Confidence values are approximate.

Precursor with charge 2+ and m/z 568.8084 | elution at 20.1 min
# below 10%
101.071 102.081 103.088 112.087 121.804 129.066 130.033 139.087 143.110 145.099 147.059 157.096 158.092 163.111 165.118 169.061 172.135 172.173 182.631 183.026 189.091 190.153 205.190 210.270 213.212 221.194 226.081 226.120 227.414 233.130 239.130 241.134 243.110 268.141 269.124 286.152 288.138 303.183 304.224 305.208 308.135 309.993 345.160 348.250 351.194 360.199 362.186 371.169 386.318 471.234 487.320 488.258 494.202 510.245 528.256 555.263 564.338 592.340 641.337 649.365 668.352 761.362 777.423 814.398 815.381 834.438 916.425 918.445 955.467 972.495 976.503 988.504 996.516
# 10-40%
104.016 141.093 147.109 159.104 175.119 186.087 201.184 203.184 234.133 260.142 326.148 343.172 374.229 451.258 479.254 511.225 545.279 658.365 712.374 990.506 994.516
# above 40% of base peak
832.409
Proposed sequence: [iTRAQ8plex]-C[Propionamide]IGQGQR (prob. 90%)
Precursor error: -4.6 ppm | Intensity explained: 28% | Backbone bonds with an ion: 6 of 6 | Measured neutral mass: 1135.602 Da
Matched peaks: immonium Q 101.07 | immonium R-NH3 112.09 | y1-NH3 158.09 | y1 175.12 | internal GQG 243.11 | y2-NH3 286.15 | y3-NH3 343.17 | y3 360.20 | internal GQGQ 371.17 | y4-NH3 471.23 | b1 479.25 | y4 488.26 | y5-NH3 528.26 | y5 545.28 | b2 592.34 | y6-NH3 641.34 | b3 649.37 | y6 658.37 | b4 777.42 | b5 834.44

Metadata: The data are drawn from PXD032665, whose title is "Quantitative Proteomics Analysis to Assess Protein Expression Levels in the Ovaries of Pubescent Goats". The sample was taken from Capra hircus. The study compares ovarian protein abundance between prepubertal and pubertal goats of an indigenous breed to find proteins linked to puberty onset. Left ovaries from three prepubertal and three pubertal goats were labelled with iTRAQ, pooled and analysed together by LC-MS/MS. Experimental condition: strain: Anhui white goat; material: ovary; itraq mix: prepubertal and pubertal ovaries. The peptides result from digestion with trypsin. The mass spectrometer used for acquisition was Q Exactive HF.